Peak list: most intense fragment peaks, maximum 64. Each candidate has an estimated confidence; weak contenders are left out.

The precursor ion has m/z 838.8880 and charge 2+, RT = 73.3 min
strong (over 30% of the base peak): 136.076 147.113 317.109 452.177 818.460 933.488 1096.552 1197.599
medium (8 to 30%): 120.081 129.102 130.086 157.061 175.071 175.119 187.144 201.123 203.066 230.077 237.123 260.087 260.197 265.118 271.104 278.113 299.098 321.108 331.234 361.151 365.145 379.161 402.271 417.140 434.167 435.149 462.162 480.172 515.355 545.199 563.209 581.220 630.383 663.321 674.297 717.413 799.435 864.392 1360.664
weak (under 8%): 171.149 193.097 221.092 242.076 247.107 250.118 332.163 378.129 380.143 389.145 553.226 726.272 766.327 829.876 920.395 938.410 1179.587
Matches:
#1 SDGGYTYDTSDLAAIK - 99%
Modifications: none | Calculated monoisotopic mass: 1675.7577 Da | Explained intensity: 79% | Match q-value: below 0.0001 | From protein: Arginine--tRNA ligase, cytoplasmic (RARS1, P54136) | Location: 378-393 | Taxon: Homo sapiens | Precursor neutral mass: 1675.761 Da | Stretches of unproven order: S1-D2
Explained peaks:
1197.599,y11
136.076,imm. Y
1096.552,y10
933.488,y9
452.177,a5
317.109,b4
818.460,y8
147.113,y1
331.234,y3
299.098,b4-H2O
402.271,y4
717.413,y7
129.102,y1-H2O
203.066,b2
515.355,y5
563.209,b6-H2O
480.172,b5
260.197,y2
265.118,int(YT)
278.113,int(GGY)
237.123,int(YT-CO)
462.162,b5-H2O
130.086,y1-NH3
260.087,b3
379.161,int(GGYT)
1360.664,y12
630.383,y6
581.220,b6
230.077,int(DGG)
175.071,a2
1179.587,y11-H2O
193.097,int(GY-CO)
553.226,a6
726.272,b7-H2O
380.143,int(TYD)
247.107,int(YT-H2O)
221.092,int(GY)
242.076,b3-H2O
829.876,prec-H2O++

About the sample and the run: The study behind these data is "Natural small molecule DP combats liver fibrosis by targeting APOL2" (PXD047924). The sample was sourced from Homo sapiens. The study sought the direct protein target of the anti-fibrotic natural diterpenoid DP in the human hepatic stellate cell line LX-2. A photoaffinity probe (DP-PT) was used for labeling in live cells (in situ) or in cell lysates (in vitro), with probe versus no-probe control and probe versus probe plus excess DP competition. Recorded for this sample: strain: LX-2; material: hepatic stellate cell lysate (in vitro labeling); comparison: 10 µM DP-PT probe versus 10 µM DP-PT probe plus 50 µM DP. Enzymatic digestion was performed using trypsin. These are HCD spectra acquired on Q Exactive.